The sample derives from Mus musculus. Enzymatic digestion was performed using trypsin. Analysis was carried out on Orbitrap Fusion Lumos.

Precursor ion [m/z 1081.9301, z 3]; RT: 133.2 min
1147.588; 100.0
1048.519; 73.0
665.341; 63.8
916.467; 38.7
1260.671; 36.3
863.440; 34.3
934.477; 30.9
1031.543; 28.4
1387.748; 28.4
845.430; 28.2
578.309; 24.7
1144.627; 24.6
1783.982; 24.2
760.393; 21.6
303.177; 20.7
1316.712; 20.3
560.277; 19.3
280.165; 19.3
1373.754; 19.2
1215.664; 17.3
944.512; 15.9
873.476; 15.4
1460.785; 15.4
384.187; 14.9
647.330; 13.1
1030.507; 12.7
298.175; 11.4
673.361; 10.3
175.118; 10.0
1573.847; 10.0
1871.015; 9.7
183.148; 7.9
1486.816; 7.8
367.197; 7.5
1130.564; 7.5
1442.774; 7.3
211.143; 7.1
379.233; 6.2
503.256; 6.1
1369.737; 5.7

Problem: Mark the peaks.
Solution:
y1+ 175.118
y2+ 303.177
y4+ 503.256
y5+ 560.277
y6+ 673.361
y7+ 760.393
y8+ 873.476
y9+ 944.512
y10+ 1031.543
y11+ 1144.627
y12+ 1215.664
y13+ 1316.712
y14+ 1387.748
y15+ 1486.816
y16+ 1573.847
y18+ 1783.982
y19+ 1871.015
b3+ 578.309
b4+ 665.341
b6+ 863.440
b7+ 934.477
b8+ 1048.519
b9+ 1147.588
b10+ 1260.671
b11+ 1373.754
b12+ 1460.785
y14-H2O+ 1369.737
b4-H2O+ 647.330
b6-H2O+ 845.430
b7-H2O+ 916.467
b8-H2O+ 1030.507
b9-NH3+ 1130.564
b12-H2O+ 1442.774
internal PL-CO 183.148
internal PL 211.143
internal LSP-H2O 280.165
internal LSP 298.175
internal PTAN 384.187

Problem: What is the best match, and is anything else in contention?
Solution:
- [+304.2071]-SGESPTANVLLSPLSVATALSALSLGAEQR, probability 0.99